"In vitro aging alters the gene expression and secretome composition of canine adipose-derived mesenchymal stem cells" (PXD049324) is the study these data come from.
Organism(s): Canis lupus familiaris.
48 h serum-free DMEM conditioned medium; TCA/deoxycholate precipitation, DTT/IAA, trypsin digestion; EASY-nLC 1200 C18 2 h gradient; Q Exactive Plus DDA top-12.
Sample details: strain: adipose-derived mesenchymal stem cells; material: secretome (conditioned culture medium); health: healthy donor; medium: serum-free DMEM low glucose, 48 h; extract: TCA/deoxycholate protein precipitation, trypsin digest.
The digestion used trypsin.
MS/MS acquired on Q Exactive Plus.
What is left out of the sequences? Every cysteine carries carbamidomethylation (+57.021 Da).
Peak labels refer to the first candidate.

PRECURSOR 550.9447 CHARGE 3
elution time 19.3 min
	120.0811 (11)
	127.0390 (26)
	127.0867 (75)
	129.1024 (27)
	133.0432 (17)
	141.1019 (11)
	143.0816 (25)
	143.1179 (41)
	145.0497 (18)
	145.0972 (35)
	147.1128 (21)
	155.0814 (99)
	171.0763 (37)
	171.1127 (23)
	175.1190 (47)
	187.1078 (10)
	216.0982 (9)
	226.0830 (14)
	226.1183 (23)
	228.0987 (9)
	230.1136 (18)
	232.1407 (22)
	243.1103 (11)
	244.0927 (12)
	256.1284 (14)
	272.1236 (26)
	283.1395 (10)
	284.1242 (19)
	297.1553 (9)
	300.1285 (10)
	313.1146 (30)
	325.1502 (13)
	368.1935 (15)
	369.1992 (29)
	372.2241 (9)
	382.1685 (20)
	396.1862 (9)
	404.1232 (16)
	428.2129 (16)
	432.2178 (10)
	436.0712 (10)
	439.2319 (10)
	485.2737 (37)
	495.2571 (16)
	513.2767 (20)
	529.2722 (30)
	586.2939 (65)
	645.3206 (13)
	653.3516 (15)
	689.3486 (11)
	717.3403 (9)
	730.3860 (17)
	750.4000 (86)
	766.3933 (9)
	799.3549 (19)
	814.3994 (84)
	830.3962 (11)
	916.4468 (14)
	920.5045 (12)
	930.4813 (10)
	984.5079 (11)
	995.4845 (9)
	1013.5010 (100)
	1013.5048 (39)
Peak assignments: nothing assigned
Peptide: no peptide assigned
Observed mass: 1649.812 Da